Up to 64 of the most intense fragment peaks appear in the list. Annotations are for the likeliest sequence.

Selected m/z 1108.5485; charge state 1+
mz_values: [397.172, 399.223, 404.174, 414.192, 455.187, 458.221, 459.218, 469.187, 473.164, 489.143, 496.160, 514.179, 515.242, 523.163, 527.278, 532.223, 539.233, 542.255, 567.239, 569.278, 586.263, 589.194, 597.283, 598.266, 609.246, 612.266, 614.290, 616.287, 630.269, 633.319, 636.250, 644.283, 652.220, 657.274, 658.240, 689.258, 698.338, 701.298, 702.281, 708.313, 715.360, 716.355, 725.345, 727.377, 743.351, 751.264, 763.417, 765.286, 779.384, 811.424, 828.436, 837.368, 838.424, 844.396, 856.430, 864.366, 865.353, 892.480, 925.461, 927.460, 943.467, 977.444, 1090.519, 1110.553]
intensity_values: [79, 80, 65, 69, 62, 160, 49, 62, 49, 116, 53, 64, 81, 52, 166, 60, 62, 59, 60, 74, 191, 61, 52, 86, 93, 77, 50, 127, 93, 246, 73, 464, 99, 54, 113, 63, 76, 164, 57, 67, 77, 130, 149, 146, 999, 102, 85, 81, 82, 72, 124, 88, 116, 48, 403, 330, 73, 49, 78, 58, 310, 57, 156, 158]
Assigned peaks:
- b7, 743.35
- b6, 644.28
- b8, 856.43
- b9, 943.47
- y6-H2O, 633.32
- b4, 458.22
- b7-H2O, 725.35
- a6, 616.29
- a8, 828.44
- b8-H2O, 838.42
- y7, 779.38
- b5, 515.24
- internal-GEVL, 399.22
- b9-H2O, 925.46
- a7, 715.36
- internal-QGEV, 414.19
- b4 iso1, 459.22
Suggested sequence: SEIQGEVLSF
Estimated confidence: firm, 99%
Formula: C49H77N11O18; Calculated monoisotopic mass: 1107.5448 Da; Precursor error: -3.2 ppm; Backbone bonds with an ion: 7 of 9; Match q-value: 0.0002; Neutral mass: 1107.541 Da
Probably co-isolated: IYDEDEVLL/1 at m/z 1108.54, with b5 636.25, b6 765.29, b7 864.37, b8 977.44

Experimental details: Organism: Homo sapiens. Sample details: material: pleural effusion cells; clinical group: epithelioid malignant pleural mesothelioma; extract: HLA class I peptides (W6/32 immunoprecipitation). The peptides were not produced by a protease digestion step. Data acquired on Bruker Daltonics timsTOF series.